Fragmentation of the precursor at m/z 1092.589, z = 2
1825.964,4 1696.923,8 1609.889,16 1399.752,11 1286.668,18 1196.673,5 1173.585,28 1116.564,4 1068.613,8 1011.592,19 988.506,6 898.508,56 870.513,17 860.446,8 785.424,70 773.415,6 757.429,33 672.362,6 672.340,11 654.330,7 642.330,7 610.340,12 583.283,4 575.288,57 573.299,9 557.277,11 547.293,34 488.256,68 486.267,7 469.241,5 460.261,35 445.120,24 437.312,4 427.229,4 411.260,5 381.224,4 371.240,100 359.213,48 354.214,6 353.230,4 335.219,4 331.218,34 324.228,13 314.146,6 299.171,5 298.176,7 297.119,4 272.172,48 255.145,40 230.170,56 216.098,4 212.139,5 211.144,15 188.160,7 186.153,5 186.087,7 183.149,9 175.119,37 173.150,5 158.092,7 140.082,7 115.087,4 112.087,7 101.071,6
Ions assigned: 371.24 y3, 785.42 b5, 488.26 b2, 575.29 b3, 230.17 cleaved tag, 898.51 b6, 272.17 y2, 359.21 b1, 255.15 y2-NH3, 175.12 y1, 460.26 a2, 547.29 a3, 331.22 a1, 757.43 a5, 1173.59 y11, 1011.59 b7, 1286.67 y12, 870.51 a6, 1609.89 y15, 211.14 internal-PL, 324.23 internal-PLL, 557.28 b3-H2O, 672.34 b4, 1399.75 y13, 183.15 internal-PL-CO, 573.30 y5, 1696.92 y16, 860.45 y8, 1068.61 b8, 486.27 y4, 654.33 b4-H2O, 186.09 internal-GQ, 112.09 imm R-NH3, 158.09 y1-NH3, 298.18 internal-SPL, 314.15 internal-GQQ, 101.07 imm Q, 773.42 y7, 672.36 y6, 988.51 y9, 354.21 y3-NH3, 1196.67 b9, 411.26 internal-SPLL, 299.17 internal-IGQ, 469.24 y4-NH3, 1825.96 y17, 427.23 internal-IGQQ, 1116.56 y10, 216.10 internal-QS, 353.23 y3-H2O, 437.31 internal-PLLI
Sequence: [TMT6plex]-EESPLLIGQQSTVSDVPR (prob. 99%)
Modified residues: a TMT 6/10/11-plex tag on the N-terminus
Elemental formula: C91[13C]4H159N24[15N]O33
Bond coverage: 17 of 17
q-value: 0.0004
Precursor neutral mass: 2183.163 Da

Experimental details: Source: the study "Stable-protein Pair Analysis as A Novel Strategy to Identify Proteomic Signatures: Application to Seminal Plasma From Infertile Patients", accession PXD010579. Biological source: Homo sapiens. Experimental condition: material: seminal plasma. Enzyme used for proteolysis: trypsin. Recorded with HCD fragmentation (instrument: LTQ Orbitrap Velos).